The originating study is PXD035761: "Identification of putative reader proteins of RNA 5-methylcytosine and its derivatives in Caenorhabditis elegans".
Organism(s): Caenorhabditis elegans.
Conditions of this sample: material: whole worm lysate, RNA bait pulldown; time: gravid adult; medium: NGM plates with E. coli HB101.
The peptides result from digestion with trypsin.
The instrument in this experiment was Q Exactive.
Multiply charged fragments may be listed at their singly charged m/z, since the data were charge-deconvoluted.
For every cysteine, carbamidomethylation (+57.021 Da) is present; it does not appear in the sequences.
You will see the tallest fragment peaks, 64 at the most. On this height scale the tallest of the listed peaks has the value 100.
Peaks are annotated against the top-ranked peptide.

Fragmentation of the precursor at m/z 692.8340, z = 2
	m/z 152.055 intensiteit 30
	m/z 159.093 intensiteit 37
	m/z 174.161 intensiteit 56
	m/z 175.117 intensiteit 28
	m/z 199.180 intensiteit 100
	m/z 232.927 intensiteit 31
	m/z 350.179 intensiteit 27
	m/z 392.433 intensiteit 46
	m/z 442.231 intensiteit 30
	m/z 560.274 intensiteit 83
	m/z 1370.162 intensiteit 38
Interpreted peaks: 175.12 (y1); 560.27 (b5)
Proposed peptides:
- DFPSLGINDNHR: 0.30
- another sequence or form: 0.70
Precursor neutral mass: 1383.653 Da